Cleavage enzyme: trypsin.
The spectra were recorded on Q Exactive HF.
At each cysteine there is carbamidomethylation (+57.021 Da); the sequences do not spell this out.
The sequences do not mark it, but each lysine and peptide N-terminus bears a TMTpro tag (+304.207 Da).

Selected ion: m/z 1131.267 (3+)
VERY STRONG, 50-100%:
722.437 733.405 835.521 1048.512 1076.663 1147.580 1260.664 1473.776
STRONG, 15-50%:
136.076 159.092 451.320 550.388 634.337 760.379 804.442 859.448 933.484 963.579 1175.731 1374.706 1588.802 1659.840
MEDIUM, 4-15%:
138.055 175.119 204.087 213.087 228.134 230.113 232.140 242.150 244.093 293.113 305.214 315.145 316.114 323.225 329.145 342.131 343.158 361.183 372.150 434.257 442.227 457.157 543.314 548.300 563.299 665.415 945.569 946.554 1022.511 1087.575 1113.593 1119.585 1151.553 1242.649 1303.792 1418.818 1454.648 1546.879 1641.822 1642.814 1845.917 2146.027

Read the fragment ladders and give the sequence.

The precursor, m/z 1131.267 with charge state 3+, has neutral mass 3390.779 Da.

Here is the y series, read from the C-terminus and starting from water plus a proton (19.018):
y1 451.320: +432.302 = K(+304.21)
y2 550.388: +99.068 = V
y3 665.415: +115.027 = D
y4 722.437: +57.022 = G
y5 835.521: +113.084 = L/I
y6 963.579: +128.058 = Q
y7 1076.663: +113.084 = L/I
y8 1175.731: +99.068 = V
y? 1303.792: +128.061 = a gap that may be Q, or A + G (this step gives no order)
y? 1418.818: +115.026 = D
y? 1546.879: +128.061 = Q
From: last y ion; to: whole peptide (MH+); difference: 1844.91 = a stretch of undetermined residues

b series from the N-terminal end, starting value H+ (1.007):
b1 434.257: +433.250 = E with the terminal +304.21
b2 563.299: +129.042 = E
b3 634.337: +71.038 = A
b4 733.405: +99.068 = V
b5 804.442: +71.037 = A
b6 933.484: +129.042 = E
b7 1048.512: +115.028 = D
b8 1147.580: +99.068 = V
b9 1260.664: +113.084 = L/I
b10 1374.706: +114.042 = N
b11 1473.776: +99.070 = V
b12 1588.802: +115.026 = D
b13 1659.840: +71.038 = A
b14 1845.917: +186.077 = W
b? 2146.027: +300.110 = a gap that may be H + Y, or N + W (this step gives no order)

Across the two ladders, b 2146.027 to the complement of y 1303.792: 57.03 = G
Across the two ladders, b 2146.027 to the complement of y 1175.731: 71.04 = A

Peptide matched to the spectrum: EEAVAEDVLNVDAWQDGAVLQIGDVK, computed mass 3390.780 Da. The mass differences alone cannot distinguish L from I.

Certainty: 0.99
Peaks accounted for:
m/z 451.320: y1
m/z 550.388: y2
m/z 665.415: y3
m/z 722.437: y4
m/z 835.521: y5
m/z 963.579: y6
m/z 1076.663: y7
m/z 1175.731: y8
m/z 1303.792: y10
m/z 1418.818: y11
m/z 1546.879: y12
m/z 434.257: b1
m/z 563.299: b2
m/z 634.337: b3
m/z 733.405: b4
m/z 804.442: b5
m/z 933.484: b6
m/z 1048.512: b7
m/z 1147.580: b8
m/z 1260.664: b9
m/z 1374.706: b10
m/z 1473.776: b11
m/z 1588.802: b12
m/z 1659.840: b13
m/z 1845.917: b14
m/z 2146.027: b17
m/z 945.569: y6-H2O
m/z 946.554: y6-NH3
m/z 1242.649: b9-H2O
m/z 1641.822: b13-H2O
m/z 1642.814: b13-NH3
m/z 1119.585: a8
m/z 228.134: internal LN
m/z 242.150: internal LQ
m/z 244.093: internal QD
m/z 315.145: internal WQ
m/z 316.114: internal AED
m/z 329.145: internal NVD
m/z 343.158: internal DGAV
m/z 372.150: internal QDGA
m/z 442.227: internal DVLN
m/z 159.092: W immonium
m/z 305.214: intact tag